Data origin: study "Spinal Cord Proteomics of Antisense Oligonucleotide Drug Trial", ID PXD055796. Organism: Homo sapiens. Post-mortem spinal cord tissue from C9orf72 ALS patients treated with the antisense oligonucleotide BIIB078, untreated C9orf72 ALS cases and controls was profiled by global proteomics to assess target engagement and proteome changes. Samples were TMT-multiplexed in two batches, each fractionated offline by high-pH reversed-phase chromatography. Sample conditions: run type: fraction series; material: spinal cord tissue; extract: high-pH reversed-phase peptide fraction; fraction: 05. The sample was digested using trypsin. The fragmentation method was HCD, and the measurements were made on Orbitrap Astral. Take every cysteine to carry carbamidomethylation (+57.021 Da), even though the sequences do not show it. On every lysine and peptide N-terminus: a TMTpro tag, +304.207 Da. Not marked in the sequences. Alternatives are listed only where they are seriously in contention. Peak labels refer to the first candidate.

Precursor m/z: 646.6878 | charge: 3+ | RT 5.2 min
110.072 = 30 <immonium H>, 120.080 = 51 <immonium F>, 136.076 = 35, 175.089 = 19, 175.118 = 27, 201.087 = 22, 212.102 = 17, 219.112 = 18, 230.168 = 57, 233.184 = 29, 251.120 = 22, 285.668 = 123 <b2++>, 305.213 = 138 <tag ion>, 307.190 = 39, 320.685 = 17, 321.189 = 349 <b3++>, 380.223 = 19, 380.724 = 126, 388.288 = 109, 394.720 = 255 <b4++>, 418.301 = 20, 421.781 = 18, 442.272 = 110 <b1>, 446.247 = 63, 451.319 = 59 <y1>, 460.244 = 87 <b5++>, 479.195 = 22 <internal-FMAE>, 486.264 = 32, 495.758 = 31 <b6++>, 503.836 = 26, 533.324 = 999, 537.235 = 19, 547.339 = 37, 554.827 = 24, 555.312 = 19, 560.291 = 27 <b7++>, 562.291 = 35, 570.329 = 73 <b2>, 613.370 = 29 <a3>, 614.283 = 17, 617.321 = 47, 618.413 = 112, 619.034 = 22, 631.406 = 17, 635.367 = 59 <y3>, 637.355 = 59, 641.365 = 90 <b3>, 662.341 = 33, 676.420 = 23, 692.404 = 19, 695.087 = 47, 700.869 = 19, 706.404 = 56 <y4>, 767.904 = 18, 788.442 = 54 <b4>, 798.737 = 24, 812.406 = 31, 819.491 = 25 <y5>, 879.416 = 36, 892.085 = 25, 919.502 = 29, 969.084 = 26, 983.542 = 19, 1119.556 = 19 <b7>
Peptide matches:
1. HQAFMAELASN(-17.03)K - more likely than not